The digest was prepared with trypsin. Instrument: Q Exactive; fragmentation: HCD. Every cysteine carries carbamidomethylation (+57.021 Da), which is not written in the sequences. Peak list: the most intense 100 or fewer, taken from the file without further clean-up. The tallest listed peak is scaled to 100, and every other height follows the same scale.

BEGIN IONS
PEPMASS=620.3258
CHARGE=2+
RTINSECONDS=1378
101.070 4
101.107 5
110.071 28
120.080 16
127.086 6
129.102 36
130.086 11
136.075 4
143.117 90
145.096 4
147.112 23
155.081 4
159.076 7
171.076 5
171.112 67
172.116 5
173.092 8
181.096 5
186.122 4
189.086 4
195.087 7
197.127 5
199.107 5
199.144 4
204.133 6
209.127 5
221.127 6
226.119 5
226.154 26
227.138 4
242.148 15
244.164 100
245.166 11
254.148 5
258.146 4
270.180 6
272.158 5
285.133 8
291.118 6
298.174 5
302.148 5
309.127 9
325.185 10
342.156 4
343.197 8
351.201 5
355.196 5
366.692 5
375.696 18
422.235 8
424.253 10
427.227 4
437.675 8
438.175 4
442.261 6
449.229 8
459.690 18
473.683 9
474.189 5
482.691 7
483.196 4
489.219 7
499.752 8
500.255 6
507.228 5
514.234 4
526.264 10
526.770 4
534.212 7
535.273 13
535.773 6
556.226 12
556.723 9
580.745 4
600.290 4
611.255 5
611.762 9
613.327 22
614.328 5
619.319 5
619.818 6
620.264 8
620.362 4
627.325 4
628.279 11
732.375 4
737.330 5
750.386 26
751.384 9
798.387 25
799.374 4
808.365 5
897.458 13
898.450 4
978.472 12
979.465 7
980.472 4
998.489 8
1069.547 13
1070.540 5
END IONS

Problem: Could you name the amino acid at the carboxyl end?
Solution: The residue is lysine (K).

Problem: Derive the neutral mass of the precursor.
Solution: Subtract 1.00728 from the m/z and multiply the result by 2: 1238.637 Da.

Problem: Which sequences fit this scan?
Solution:
* AVATFHGNPTPK [firm, 99%]

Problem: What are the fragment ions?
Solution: 101.107 = imm K | 110.071 = imm H | 120.080 = imm F | 129.102 = y1-18 | 130.086 = y1-17 | 143.117 = a2 | 145.096 = int. AT-28 | 147.112 = y1 | 155.081 = int. AT-18 | 171.112 = b2 | 172.116 = b2+i | 173.092 = int. AT | 181.096 = int. PT-18 | 195.087 = int. HG | 199.107 = int. PT | 226.154 = y2-18 | 227.138 = y2-17 | 242.148 = b3 | 244.164 = y2 | 245.166 = y2+i | 254.148 = int. VAT-18 | 272.158 = int. VAT | 285.133 = int. FH | 309.127 = int. HGN | 325.185 = b4-18 | 342.156 = int. FHG | 343.197 = b4 | 366.692 = y7-18^2 | 375.696 = y7^2 | 424.253 = y4-18 | 442.261 = y4 | 449.229 = y8^2 | 499.752 = y9^2 | 500.255 = y9^2+i | 526.264 = y10-18^2 | 526.770 = y10-18^2+i | 535.273 = y10^2 | 535.773 = y10^2+i | 613.327 = y6 | 614.328 = y6+i | 627.325 = b6 | 732.375 = y7-18 | 750.386 = y7 | 751.384 = y7+i | 798.387 = b8 | 897.458 = y8 | 978.472 = b10-18 | 998.489 = y9 | 1069.547 = y10

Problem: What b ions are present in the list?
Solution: b2, b3, b4, b6 and b8.

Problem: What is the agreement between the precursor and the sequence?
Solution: The calculated m/z is 620.3277, so the error is -3.0 ppm.